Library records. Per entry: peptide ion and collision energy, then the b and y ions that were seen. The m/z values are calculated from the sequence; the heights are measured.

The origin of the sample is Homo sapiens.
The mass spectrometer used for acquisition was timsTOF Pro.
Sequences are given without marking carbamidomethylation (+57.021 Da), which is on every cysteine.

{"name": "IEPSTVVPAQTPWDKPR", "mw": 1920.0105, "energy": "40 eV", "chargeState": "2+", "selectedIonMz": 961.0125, "msms": [[400.267, 100, "y3"], [528.266, 39, "b5"], [627.335, 20, "b6"], [726.403, 43, "b7"], [798.426, 59, "y6"], [899.473, 47, "y7"], [1195.622, 78, "y10"], [1294.690, 80, "y11"], [1393.759, 100, "y12"], [1521.758, 53, "b14"]]}

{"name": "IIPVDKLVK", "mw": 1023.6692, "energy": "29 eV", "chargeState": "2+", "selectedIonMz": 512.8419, "msms": [[227.175, 99, "b2"], [359.265, 52, "y3"], [487.360, 22, "y4"], [602.387, 100, "y5"], [701.456, 63, "y6"], [798.508, 67, "y7"], [911.592, 56, "y8"]]}

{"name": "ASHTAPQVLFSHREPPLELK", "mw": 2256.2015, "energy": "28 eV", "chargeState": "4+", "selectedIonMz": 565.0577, "msms": [[283.140, 72, "b6++"], [348.718, 54, "y6++"], [396.704, 93, "b8++"], [397.183, 69, "b4"], [468.220, 100, "b5"], [491.290, 37, "y8++"], [565.273, 17, "b6"], [599.376, 26, "y5"], [603.336, 45, "y10++"], [676.870, 41, "y11++"], [693.331, 61, "b7"], [696.429, 62, "y6"], [733.412, 22, "y12++"], [782.946, 8, "y13++"], [792.400, 16, "b8"], [825.472, 39, "y7"], [905.484, 16, "b9"]]}

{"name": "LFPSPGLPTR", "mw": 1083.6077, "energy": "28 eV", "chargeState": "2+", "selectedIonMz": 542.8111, "msms": [[261.160, 94, "b2"], [358.213, 26, "b3"], [373.219, 28, "y3"], [486.303, 64, "y4"], [542.297, 30, "b5"], [543.325, 41, "y5"], [640.378, 84, "y6"], [712.403, 30, "b7"], [727.410, 26, "y7"], [824.462, 100, "y8"]]}

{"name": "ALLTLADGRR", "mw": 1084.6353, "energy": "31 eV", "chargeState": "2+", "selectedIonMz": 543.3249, "msms": [[298.213, 89, "b3"], [331.220, 50, "y2"], [388.242, 34, "y3"], [399.260, 66, "b4"], [503.268, 42, "y4"], [574.306, 50, "y5"], [687.390, 100, "y6"], [788.437, 63, "y7"], [901.521, 57, "y8"], [911.531, 70, "b9"]]}

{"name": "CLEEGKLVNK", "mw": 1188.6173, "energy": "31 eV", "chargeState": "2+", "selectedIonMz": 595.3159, "msms": [[261.156, 100, "y2"], [274.122, 32, "b2"], [403.165, 58, "b3"], [473.308, 43, "y4"], [532.207, 34, "b4"], [589.229, 9, "b5"], [658.425, 32, "y6"], [787.467, 26, "y7"], [830.408, 20, "b7"], [916.510, 75, "y8"], [1043.519, 11, "b9"]]}

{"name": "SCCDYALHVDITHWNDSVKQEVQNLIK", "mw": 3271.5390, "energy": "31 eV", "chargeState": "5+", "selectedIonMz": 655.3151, "msms": [[260.197, 38, "y2"], [487.324, 46, "y4"], [550.327, 67, "y9++"], [615.382, 13, "y5"], [714.451, 41, "y6"], [757.912, 100, "y13++"], [843.493, 71, "y7"], [850.952, 46, "y14++"], [919.481, 82, "y15++"], [970.005, 37, "y16++"], [971.552, 60, "y8"], [1099.647, 24, "y9"]]}

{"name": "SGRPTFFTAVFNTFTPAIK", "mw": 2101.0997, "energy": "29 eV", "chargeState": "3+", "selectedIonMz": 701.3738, "msms": [[260.197, 49, "y2"], [331.234, 53, "y3"], [397.203, 72, "b7++"], [428.287, 76, "y4"], [447.727, 72, "b8++"], [483.246, 100, "b9++"], [529.334, 38, "y5"], [532.780, 54, "b10++"], [606.314, 57, "b11++"], [676.403, 74, "y6"], [713.859, 59, "b13++"], [777.451, 63, "y7"], [793.399, 37, "b7"], [891.493, 41, "y8"], [894.447, 33, "b8"], [965.484, 59, "b9"], [1038.562, 29, "y9"], [1064.552, 77, "b10"], [1137.630, 72, "y10"], [1208.667, 40, "y11"], [1211.621, 38, "b11"], [1325.664, 9, "b12"]]}